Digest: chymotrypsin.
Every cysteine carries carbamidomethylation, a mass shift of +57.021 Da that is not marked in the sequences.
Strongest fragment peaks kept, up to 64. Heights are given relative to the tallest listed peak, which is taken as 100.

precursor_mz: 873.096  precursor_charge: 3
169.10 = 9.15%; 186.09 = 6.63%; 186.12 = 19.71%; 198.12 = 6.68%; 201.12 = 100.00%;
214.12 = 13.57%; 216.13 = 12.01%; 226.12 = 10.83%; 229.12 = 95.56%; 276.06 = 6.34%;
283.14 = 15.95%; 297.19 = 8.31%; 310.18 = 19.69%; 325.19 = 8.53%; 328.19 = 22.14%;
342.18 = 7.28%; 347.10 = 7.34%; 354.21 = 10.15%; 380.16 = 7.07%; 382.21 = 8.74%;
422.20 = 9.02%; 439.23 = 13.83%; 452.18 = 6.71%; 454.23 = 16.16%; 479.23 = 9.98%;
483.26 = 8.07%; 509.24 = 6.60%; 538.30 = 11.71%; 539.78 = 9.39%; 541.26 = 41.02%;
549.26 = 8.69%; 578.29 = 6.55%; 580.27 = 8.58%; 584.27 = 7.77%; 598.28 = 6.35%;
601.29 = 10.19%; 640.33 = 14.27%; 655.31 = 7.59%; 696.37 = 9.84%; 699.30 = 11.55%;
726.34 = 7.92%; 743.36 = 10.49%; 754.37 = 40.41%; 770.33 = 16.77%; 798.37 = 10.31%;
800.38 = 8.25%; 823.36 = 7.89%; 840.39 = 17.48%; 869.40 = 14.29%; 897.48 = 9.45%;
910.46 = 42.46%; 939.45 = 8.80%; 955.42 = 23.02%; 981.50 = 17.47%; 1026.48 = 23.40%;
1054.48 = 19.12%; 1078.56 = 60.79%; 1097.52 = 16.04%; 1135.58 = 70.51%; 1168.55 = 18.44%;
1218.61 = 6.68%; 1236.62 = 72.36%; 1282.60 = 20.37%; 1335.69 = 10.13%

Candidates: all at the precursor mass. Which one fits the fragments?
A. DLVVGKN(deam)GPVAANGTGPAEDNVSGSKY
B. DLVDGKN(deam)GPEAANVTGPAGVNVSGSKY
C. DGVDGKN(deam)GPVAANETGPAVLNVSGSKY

B, DLVDGKN(deam)GPEAANVTGPAGVNVSGSKY.

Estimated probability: 95%
Ion assignments:
169.10: internal-PA
186.09: internal-AN
186.12: internal-GK
198.12: internal-SK-H2O
201.12: a2
214.12: internal-NV
216.13: internal-SK
226.12: internal-GPA
229.12: b2
283.14: internal-GPAG
310.18: y2
325.19: internal-PAGV
328.19: b3
342.18: internal-AGVN
439.23: internal-PAGVN
454.23: y4
538.30: internal-PAGVNV
539.78: y11^2+
541.26: y5
549.26: b11^2+
640.33: y6
743.36: b7
754.37: y7
800.38: b8
910.46: y9
981.50: y10
1026.48: b10
1078.56: y11
1097.52: b11
1135.58: y12
1168.55: b12
1218.61: b26^2+
1236.62: y13
1282.60: b13
1335.69: y14